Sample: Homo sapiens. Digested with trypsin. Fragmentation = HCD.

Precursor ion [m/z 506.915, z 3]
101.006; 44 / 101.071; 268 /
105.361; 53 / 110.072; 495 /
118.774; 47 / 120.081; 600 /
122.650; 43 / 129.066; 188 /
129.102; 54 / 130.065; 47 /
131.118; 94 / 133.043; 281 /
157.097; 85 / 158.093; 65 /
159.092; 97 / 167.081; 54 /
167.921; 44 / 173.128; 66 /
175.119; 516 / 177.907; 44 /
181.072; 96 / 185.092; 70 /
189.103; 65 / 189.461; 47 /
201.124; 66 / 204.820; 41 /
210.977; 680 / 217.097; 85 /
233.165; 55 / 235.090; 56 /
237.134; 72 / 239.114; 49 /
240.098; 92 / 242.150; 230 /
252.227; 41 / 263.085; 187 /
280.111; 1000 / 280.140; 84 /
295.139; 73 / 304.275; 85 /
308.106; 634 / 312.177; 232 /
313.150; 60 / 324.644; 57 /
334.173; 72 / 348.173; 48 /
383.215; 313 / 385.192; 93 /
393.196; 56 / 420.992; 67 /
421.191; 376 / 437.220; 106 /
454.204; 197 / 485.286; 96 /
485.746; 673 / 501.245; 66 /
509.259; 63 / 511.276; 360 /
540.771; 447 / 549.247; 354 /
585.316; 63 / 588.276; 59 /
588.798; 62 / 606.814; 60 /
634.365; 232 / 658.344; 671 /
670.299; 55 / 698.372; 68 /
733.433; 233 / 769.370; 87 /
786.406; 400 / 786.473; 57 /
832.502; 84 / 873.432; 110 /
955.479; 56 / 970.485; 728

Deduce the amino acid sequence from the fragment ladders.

In neutral form, the 3+ precursor at m/z 506.915 has a mass of 1517.723 Da.

Starting from water plus a proton (19.018), the y series reads from the C-terminus:
y1 175.119: +156.101 = R
y2 312.177: +137.058 = H
y3 383.215: +71.038 = A
y4 511.276: +128.061 = Q
y5 658.344: +147.068 = F
y6 786.406: +128.062 = Q
y7 873.432: +87.026 = S
y8 970.485: +97.053 = P
Gap from the last y ion to MH+: 548.25 = residues left unassigned

Reading the b ions from the N-terminus, with a proton (1.007) as the start:
b2 308.106: +307.099 = possibly C(+57.02) + F
b3 421.191: +113.085 = L/I
b4 549.247: +128.056 = Q

Result: [gap 307.099]LQPSQFQAHR, incomplete where a mass is shown. Any L could be I.

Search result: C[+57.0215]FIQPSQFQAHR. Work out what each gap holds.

307.099 = C[+57.0215]F (calculated 307.099)
Whole peptide: calculated 1517.720 Da, measured 1517.723.

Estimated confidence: 99%
Fragment ions: 175.119 [y1], 312.177 [y2], 383.215 [y3], 511.276 [y4], 658.344 [y5], 786.406 [y6], 873.432 [y7], 437.220 [y7++], 970.485 [y8], 485.746 [y8++], 308.106 [b2], 421.191 [b3], 549.247 [b4], 158.093 [y1-NH3], 769.370 [y6-NH3], 385.192 [y6-NH3++], 540.771 [y9-H2O++], 133.043 [a1], 280.111 [a2], 393.196 [a3], 157.097 [internal-PS-CO], 167.081 [internal-PS-H2O], 185.092 [internal-PS], 242.150 [internal-IQ], 295.139 [internal-QPS-H2O], 313.150 [internal-QPS], 588.276 [internal-PSQFQ], 101.071 [imm(Q)], 110.072 [imm(H)], 120.081 [imm(F)]